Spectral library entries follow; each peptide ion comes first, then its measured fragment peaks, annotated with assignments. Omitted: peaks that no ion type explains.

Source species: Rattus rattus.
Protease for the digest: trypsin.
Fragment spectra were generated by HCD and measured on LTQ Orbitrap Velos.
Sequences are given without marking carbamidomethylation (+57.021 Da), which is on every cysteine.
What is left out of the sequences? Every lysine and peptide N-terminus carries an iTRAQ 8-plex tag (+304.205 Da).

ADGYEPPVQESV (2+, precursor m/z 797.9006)
<peaks>
    m/z: 102.055 Int.: 1852 (imm E)
    m/z: 136.076 Int.: 2686 (imm Y)
    m/z: 205.119 Int.: 2420 (y2+)
    m/z: 294.181 Int.: 2376 (internal PPV)
    m/z: 325.187 Int.: 2502 (internal PVQ)
    m/z: 376.247 Int.: 6996 (b1+)
    m/z: 422.240 Int.: 4192 (internal PPVQ)
    m/z: 491.274 Int.: 10000 (b2+)
    m/z: 548.295 Int.: 5511 (b3+)
    m/z: 683.364 Int.: 3728 (a4+)
    m/z: 711.360 Int.: 4730 (b4+)
    m/z: 812.406 Int.: 2247 (a5+)
    m/z: 840.401 Int.: 9983 (b5+)
</peaks>
ID confidence: confident, 99%